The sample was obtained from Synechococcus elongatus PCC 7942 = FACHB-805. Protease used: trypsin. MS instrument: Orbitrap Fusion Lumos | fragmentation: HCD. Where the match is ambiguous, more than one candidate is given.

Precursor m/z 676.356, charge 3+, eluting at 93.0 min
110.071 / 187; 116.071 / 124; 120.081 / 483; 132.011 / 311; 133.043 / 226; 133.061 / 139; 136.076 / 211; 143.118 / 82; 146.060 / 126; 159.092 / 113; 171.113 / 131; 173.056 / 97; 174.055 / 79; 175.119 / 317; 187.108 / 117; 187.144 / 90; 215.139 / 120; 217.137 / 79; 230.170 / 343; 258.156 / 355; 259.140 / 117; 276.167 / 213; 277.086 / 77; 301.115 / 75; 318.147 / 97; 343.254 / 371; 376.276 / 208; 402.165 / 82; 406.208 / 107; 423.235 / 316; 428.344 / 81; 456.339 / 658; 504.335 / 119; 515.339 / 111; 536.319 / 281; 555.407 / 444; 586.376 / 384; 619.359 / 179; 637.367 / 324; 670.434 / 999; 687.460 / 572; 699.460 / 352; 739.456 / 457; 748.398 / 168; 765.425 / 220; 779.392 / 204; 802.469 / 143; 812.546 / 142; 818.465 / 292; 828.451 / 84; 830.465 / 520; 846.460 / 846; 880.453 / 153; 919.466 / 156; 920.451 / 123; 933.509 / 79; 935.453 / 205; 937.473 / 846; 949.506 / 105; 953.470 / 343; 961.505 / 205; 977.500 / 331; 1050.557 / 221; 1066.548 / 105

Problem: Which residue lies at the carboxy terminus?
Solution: That is arginine (R).

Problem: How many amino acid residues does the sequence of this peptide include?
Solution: 15 residues in total.

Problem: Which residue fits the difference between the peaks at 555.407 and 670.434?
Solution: It works out to 115.027, which fits aspartate (D) (residue mass 115.027).

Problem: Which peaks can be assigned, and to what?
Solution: immonium F at 120.081 | immonium C(cam) at 133.043 | int LG-CO at 143.118 | int LG at 171.113 | int GD at 173.056 | y1+ at 175.119 | int TL-CO at 187.144 | int TL at 215.139 | cleaved tag at 230.170 | y2-H2O+ at 258.156 | y2-NH3+ at 259.140 | y2+ at 276.167 | int GDQ at 301.115 | int M[Oxidation]LG at 318.147 | b1+ at 343.254 | int GDQT at 402.165 | y3-NH3+ at 406.208 | y3+ at 423.235 | a2+ at 428.344 | b2+ at 456.339 | y4+ at 536.319 | b3+ at 555.407 | y5-H2O+ at 619.359 | y5+ at 637.367 | b4+ at 670.434 | y6-NH3+ at 748.398 | y6+ at 765.425 | a5+ at 802.469 | b5+ at 830.465 | y7+ at 880.453 | y8-H2O+ at 919.466 | y8-NH3+ at 920.451 | y8+ at 937.473 | a6+ at 949.506 | b6+ at 977.500 | y9+ at 1050.557

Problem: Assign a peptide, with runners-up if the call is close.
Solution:
1. [TMT6plex]-LLVDC[Carbamidomethyl]M[Oxidation]LGDQTLFTR: 0.99

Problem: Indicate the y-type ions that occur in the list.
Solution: y1, y2, y3, y4, y5, y6, y7, y8 and y9.

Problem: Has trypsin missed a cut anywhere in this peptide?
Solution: Missed sites: 0.

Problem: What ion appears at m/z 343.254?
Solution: m/z 343.254 is labelled b1+, which refers to the first residue (L), charge 1+.

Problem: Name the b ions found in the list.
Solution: b1, b2, b3, b4, b5 and b6.